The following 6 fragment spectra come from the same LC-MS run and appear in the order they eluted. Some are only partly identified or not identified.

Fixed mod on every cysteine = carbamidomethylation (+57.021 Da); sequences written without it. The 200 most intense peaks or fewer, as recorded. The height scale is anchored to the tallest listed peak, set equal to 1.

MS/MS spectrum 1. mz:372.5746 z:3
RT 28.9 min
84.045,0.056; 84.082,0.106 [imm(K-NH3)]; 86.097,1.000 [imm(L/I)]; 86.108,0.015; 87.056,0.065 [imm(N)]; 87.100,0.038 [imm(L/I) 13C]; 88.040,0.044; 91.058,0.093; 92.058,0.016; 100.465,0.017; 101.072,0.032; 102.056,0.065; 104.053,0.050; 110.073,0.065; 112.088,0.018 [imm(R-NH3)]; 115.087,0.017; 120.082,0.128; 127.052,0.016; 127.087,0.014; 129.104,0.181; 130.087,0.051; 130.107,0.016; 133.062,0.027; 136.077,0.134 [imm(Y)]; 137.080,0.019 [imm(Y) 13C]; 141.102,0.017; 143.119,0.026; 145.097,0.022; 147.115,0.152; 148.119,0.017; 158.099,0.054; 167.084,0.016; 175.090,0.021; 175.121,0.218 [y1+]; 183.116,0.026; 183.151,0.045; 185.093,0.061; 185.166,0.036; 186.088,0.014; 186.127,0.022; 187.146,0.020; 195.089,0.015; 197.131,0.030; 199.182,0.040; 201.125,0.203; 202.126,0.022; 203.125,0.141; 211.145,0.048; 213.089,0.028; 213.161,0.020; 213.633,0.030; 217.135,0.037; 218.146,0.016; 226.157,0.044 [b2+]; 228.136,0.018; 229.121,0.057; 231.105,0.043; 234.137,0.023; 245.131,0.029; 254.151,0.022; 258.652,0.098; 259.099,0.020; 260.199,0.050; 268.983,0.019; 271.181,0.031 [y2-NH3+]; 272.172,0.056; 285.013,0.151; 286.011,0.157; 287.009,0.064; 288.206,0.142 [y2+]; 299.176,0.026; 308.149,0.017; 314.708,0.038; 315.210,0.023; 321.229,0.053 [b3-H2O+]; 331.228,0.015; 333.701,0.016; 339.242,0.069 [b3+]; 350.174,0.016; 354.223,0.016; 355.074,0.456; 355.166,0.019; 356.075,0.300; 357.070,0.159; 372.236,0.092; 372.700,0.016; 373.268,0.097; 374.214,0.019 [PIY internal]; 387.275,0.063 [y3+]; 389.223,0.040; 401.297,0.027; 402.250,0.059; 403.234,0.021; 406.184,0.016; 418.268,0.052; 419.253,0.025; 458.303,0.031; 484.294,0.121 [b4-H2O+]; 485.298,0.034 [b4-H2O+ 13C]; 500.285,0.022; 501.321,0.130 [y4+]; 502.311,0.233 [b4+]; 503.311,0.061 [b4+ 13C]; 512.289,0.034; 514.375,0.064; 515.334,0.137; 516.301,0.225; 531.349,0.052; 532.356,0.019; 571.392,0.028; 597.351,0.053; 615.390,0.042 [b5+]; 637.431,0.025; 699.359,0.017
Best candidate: KPIYINVIR
Est. probability: 0.95
Formula: C53H90N14O12 | Intensity explained: 34% | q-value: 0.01 | Taxon: Homo sapiens

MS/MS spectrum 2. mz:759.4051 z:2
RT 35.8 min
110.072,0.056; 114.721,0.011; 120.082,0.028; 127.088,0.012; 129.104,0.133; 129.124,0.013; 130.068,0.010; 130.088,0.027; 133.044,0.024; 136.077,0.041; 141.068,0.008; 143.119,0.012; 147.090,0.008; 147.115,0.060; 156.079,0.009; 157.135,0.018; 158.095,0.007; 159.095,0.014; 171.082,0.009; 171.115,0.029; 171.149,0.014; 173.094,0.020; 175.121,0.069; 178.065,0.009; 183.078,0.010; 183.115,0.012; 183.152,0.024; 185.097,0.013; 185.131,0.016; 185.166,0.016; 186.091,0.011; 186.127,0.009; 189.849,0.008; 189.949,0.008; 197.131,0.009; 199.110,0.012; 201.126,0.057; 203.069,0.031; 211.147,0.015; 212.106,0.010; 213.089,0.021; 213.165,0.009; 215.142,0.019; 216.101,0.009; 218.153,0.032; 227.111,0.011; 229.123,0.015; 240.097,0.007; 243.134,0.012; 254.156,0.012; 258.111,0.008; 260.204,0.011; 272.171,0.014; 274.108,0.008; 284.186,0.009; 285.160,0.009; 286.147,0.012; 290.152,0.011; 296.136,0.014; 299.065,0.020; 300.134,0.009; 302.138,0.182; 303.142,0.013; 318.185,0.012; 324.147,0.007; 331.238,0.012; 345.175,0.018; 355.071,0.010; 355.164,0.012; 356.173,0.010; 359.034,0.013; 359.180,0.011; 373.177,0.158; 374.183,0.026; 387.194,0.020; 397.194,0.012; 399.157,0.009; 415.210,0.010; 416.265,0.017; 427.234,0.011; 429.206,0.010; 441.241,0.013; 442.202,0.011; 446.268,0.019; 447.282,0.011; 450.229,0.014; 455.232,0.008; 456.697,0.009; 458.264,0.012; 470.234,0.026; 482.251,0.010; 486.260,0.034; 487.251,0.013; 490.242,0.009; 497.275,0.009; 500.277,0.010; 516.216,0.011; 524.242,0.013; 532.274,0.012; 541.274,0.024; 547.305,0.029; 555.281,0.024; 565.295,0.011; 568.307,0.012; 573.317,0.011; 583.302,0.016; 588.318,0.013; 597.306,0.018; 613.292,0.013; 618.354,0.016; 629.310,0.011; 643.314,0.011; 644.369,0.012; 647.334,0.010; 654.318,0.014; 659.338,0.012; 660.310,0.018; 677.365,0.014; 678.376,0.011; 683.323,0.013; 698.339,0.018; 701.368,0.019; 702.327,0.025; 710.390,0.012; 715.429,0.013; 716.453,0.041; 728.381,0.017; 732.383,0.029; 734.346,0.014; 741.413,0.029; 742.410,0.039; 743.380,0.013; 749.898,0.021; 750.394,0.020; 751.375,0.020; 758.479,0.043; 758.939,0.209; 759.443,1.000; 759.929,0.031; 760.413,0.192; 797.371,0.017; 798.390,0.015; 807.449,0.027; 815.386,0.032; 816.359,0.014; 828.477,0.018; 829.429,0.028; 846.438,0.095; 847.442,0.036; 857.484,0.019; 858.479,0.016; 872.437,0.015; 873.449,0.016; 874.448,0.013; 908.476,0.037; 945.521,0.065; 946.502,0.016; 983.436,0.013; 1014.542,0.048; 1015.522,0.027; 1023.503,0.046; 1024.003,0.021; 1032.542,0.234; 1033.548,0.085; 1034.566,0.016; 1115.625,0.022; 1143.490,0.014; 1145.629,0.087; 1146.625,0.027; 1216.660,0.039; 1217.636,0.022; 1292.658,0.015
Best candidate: no confident match

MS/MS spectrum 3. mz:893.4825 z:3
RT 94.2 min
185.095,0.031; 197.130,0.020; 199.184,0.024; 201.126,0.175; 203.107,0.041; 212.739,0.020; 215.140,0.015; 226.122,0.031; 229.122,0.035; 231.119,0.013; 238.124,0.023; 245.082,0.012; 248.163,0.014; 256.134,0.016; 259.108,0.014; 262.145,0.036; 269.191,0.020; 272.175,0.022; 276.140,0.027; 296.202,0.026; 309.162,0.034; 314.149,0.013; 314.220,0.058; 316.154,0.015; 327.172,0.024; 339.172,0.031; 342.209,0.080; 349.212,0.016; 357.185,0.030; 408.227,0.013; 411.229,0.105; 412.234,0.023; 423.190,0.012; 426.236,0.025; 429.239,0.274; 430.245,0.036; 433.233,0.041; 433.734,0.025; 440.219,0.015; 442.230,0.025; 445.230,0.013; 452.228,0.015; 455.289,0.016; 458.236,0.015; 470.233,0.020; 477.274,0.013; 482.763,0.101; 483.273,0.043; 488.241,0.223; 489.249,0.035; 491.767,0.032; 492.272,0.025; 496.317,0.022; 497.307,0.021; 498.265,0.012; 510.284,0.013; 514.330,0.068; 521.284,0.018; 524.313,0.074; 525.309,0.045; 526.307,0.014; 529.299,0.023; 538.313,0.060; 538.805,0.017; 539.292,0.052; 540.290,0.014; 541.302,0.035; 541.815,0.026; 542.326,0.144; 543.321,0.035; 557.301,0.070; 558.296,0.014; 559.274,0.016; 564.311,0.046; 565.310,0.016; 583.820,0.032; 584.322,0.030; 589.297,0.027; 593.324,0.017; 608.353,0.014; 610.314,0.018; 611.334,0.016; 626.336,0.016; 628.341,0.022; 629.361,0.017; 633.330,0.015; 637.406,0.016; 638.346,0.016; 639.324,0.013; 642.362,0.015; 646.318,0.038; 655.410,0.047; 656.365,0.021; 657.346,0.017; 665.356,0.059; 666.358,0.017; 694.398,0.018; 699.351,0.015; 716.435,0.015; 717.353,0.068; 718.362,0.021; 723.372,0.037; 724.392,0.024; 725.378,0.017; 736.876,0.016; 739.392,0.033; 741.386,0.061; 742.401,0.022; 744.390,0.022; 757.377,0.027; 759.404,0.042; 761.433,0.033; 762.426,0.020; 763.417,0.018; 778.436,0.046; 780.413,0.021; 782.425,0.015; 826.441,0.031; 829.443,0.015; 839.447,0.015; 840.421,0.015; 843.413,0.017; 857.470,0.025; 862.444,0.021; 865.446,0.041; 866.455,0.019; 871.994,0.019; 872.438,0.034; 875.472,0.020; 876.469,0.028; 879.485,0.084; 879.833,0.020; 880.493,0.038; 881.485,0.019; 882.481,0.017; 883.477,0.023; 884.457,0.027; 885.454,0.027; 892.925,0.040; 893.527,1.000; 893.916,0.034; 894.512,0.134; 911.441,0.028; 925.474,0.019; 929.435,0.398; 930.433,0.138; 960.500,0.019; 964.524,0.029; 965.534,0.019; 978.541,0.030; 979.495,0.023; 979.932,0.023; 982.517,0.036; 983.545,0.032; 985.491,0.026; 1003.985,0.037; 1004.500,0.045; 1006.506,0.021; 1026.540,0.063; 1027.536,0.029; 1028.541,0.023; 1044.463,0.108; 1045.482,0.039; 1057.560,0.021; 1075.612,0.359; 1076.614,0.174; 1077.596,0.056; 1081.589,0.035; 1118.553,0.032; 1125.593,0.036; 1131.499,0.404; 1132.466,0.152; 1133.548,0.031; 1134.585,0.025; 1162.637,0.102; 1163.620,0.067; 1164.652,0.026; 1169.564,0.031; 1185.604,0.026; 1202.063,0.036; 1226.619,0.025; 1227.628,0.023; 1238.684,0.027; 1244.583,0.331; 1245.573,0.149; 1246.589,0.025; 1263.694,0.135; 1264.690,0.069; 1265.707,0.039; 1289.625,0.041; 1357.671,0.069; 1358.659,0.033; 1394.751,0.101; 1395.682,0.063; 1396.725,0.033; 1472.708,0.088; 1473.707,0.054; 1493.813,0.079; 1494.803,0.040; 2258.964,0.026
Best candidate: unassigned

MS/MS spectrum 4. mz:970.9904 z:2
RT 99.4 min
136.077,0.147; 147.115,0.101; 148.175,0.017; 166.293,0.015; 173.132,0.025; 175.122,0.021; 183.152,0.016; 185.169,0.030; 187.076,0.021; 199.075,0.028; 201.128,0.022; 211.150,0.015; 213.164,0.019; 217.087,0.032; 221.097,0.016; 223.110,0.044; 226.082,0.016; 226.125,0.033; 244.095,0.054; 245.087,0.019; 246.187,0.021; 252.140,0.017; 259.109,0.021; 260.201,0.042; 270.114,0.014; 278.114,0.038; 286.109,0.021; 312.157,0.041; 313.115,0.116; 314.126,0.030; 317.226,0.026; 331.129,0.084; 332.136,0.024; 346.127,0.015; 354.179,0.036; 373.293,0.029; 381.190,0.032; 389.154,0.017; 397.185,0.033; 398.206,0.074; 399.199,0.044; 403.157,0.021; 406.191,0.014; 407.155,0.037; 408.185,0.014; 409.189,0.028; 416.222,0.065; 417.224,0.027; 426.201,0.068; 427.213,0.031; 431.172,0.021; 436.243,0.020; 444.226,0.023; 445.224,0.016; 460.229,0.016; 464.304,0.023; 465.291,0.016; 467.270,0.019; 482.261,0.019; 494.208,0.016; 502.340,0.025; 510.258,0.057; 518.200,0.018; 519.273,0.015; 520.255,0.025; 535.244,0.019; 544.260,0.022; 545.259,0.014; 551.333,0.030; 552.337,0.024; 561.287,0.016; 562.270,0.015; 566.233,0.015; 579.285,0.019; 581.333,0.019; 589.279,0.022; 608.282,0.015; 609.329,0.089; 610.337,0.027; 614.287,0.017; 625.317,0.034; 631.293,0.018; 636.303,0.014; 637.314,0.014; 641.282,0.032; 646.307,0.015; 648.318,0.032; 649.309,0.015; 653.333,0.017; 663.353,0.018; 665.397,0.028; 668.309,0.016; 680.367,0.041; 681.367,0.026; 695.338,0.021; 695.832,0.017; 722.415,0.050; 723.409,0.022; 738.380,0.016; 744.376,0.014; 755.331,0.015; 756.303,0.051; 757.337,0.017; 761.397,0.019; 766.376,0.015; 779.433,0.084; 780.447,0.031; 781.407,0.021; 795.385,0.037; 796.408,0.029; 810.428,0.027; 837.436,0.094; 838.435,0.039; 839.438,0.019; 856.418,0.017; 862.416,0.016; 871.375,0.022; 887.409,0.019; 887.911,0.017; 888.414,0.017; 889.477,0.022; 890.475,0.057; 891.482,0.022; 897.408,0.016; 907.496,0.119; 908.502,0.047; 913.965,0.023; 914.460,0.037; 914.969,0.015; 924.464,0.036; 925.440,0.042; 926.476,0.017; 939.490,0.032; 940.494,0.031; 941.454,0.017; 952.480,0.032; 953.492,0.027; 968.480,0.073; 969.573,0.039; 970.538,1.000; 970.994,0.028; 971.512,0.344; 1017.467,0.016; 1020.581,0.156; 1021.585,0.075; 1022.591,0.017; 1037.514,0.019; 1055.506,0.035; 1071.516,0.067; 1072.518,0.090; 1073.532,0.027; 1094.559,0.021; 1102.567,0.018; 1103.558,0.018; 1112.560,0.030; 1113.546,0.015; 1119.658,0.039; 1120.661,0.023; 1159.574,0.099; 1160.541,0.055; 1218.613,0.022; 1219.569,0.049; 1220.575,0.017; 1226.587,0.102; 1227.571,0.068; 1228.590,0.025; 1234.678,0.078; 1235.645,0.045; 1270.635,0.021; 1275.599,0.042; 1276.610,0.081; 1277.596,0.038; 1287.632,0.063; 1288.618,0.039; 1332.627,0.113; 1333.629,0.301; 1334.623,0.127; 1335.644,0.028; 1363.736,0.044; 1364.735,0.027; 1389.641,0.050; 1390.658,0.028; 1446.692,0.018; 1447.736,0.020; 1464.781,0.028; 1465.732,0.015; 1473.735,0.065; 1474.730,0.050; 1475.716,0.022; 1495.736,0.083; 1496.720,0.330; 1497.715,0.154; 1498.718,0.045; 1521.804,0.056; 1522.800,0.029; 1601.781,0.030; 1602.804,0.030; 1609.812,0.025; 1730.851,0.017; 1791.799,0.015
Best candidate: none found

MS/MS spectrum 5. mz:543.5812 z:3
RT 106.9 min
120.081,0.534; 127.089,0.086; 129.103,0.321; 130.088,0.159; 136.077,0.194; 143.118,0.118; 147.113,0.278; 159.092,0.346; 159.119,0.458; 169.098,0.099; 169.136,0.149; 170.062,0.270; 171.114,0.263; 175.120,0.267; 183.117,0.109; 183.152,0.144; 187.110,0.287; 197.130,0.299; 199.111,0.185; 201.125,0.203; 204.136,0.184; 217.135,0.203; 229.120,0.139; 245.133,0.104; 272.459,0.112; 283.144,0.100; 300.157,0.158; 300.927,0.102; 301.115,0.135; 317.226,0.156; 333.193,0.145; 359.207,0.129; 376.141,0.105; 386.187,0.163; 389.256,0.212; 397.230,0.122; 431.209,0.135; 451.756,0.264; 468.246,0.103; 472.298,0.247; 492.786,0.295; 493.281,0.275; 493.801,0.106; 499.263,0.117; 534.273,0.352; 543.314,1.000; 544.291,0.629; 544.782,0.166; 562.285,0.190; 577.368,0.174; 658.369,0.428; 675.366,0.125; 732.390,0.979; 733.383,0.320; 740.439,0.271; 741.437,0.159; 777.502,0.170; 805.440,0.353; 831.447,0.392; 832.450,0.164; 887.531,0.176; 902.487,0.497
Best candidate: no confident match

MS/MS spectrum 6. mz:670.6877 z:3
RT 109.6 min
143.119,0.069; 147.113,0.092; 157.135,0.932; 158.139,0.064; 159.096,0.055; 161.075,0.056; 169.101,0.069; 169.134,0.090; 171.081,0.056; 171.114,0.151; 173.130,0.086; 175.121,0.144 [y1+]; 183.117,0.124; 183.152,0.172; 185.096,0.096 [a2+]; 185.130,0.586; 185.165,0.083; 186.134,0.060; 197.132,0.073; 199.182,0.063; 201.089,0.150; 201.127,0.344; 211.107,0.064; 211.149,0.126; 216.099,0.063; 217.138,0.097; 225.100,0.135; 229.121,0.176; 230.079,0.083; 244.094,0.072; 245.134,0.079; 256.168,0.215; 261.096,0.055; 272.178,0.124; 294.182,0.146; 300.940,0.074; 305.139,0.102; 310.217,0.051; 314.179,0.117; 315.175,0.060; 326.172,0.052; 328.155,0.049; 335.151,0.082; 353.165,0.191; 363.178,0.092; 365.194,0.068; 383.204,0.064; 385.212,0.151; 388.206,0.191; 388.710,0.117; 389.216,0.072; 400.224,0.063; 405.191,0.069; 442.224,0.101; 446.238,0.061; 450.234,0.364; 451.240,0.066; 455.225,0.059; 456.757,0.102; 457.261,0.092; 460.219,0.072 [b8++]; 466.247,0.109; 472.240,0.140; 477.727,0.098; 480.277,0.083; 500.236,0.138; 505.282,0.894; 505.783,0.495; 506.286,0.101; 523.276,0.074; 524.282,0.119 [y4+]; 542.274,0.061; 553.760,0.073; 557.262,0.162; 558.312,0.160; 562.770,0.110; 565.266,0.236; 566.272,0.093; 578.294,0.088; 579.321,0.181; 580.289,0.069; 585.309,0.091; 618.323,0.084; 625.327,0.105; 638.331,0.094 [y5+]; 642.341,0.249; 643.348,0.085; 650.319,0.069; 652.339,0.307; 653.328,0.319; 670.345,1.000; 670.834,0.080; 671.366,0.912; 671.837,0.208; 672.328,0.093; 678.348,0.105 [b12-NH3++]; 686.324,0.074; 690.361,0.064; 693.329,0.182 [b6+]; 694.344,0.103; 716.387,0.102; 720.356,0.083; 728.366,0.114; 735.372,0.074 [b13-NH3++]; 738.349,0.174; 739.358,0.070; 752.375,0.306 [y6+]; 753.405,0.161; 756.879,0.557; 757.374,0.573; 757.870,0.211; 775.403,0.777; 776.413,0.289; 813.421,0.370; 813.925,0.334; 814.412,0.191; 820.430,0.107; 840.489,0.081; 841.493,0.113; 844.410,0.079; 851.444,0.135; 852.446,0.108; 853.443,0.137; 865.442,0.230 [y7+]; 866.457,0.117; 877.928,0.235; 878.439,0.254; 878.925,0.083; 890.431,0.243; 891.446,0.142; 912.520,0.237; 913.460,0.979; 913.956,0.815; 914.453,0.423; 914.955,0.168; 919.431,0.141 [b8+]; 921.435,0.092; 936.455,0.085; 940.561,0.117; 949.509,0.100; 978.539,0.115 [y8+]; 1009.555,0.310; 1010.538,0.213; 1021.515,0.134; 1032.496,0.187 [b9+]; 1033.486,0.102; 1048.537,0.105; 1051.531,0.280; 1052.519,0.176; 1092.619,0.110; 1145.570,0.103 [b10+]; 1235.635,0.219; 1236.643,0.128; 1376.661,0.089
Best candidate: DPTEHIPEIILNNFTTR
Est. probability: 0.60

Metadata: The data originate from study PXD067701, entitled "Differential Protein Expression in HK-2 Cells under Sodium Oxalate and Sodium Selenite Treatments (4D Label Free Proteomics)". In terms of species, the sample is from Homo sapiens. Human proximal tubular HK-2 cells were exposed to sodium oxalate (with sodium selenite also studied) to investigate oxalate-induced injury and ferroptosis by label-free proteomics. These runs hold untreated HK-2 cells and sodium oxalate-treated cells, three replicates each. Protease for the digest: trypsin. The peptide ions were fragmented by HCD; the mass spectrometer was Q Exactive.